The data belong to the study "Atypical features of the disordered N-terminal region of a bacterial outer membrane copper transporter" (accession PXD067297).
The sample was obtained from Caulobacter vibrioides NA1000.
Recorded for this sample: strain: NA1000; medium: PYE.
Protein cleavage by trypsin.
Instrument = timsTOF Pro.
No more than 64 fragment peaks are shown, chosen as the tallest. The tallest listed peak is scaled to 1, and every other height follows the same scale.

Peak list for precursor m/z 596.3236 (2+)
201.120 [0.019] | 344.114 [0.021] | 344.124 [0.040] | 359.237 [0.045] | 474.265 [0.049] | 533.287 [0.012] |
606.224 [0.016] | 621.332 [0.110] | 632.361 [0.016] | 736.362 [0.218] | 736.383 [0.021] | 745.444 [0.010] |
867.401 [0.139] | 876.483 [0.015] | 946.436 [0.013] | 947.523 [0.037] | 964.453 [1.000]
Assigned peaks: 533.287 (y5), 632.361 (y6), 745.444 (y7), 876.483 (y8), 947.523 (y9), 474.265 (y9(2+))
Candidate peptides:
1. LMAMLVGLSEK [90%]
Error: -6.4 ppm
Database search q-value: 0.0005
Organism: Caulobacter vibrioides